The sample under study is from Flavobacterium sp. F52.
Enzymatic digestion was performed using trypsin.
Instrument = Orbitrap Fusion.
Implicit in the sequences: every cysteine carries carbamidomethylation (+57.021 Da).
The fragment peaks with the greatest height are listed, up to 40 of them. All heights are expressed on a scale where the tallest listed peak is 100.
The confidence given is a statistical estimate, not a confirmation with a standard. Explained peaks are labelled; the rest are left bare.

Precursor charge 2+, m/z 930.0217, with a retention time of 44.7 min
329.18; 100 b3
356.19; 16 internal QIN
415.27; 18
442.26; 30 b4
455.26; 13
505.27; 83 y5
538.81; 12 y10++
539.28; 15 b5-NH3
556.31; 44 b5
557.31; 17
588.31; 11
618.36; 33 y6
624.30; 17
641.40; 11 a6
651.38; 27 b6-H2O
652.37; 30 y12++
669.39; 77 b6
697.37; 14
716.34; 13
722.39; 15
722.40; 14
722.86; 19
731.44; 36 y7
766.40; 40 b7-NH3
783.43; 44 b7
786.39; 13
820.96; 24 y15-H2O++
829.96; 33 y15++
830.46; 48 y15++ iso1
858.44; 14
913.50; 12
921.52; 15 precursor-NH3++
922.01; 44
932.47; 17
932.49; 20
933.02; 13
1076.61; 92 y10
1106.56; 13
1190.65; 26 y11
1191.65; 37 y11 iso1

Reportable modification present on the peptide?
Nope.

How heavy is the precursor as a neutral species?
The value is 1858.029 Da, the product of (m/z − 1.00728) and 2.

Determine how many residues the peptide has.
A total of 17 residues.

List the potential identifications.
1) TVQINLNPFTLIGATTR (confident, 99%)

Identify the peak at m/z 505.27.
That's y5 at m/z 505.27, in other words the last 5 residues (GATTR), charge 1+.

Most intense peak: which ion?
That peak, m/z 329.18, is b3: the first 3 residues (TVQ), charge 1+.

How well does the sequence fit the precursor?
By calculation the m/z is 930.0229, which means an error of -1.3 ppm.